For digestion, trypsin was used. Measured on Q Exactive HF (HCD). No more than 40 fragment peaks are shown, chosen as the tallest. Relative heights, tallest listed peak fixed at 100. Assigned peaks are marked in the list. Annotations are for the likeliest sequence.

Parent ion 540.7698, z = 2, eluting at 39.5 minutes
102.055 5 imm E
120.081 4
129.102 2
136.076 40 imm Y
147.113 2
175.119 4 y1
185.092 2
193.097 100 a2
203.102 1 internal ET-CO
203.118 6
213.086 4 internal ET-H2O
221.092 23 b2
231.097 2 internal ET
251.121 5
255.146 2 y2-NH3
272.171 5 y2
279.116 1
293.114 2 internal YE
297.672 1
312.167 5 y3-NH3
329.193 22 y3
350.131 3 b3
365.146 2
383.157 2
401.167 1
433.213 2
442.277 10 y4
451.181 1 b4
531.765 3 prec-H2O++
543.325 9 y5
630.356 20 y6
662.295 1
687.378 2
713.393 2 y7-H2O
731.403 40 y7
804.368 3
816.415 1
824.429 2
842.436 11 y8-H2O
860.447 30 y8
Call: GYETSTLGPR
Conf.: 0.99
Mods: none
Formula: C46H73N13O17
Precursor error: +0.3 ppm
Share of listed intensity explained: 89%
Bond coverage: 8 of 9
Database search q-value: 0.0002